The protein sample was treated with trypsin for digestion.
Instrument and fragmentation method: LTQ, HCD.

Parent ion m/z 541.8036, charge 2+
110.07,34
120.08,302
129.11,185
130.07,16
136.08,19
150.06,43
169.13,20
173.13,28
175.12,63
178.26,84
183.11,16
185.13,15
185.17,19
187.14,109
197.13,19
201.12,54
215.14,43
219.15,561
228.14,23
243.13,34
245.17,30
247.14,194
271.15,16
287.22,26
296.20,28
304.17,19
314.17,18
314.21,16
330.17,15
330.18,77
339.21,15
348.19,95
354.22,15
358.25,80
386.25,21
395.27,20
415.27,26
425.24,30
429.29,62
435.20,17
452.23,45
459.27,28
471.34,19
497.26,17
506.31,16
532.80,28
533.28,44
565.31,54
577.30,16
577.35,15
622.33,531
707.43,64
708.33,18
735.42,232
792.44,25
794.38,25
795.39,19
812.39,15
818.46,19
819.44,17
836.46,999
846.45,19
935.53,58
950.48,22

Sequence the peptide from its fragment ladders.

Neutral mass 1081.593 Da (precursor m/z 541.8036, 2+).

Here is the y series, read from the C-terminus and starting from water plus a proton (19.018):
y1 175.12: +156.10 = R
y3 452.23: +277.11 = a gap (could be N + Y, in either order)
y4 565.31: +113.08 = L/I
y5 622.33: +57.02 = G
y6 735.42: +113.09 = L/I
y7 836.46: +101.04 = T
y8 935.53: +99.07 = V
Spacing between the final y ion and MH+: 147.07 = F

Reading the b ions from the N-terminus, with a proton (1.007) as the start:
b2 247.14: +246.13 = a gap (could be F + V, in either order)
b3 348.19: +101.05 = T

Sequence with mass gaps: FVTLGL(277.11 Da)R. Leu and Ile weigh the same, so both are written L.

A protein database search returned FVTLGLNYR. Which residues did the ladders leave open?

- NY: calculated 277.106, observed 277.11
Peptide mass: 1081.592 Da (calculated).

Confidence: 99%
Fragment annotation:
| m/z | ion |
|---|---|
| 836.46 | y7 |
| 219.15 | a2 |
| 622.33 | y5 |
| 120.08 | F immonium |
| 735.42 | y6 |
| 247.14 | b2 |
| 187.14 | TL-CO internal |
| 348.19 | b3 |
| 330.18 | b3-H2O |
| 175.12 | y1 |
| 935.53 | y8 |
| 201.12 | VT internal |
| 565.31 | y4 |
| 452.23 | y3 |
| 215.14 | TL internal |
| 173.13 | VT-CO internal |
| 532.80 | p-H2O 2+ |
| 459.27 | y8-H2O 2+ |
| 296.20 | VTL-H2O internal |
| 197.13 | TL-H2O internal |
| 818.46 | y7-H2O |
| 136.08 | Y immonium |
| 819.44 | y7-NH3 |
| 435.20 | y3-NH3 |
| 183.11 | VT-H2O internal |
| 314.21 | VTL internal |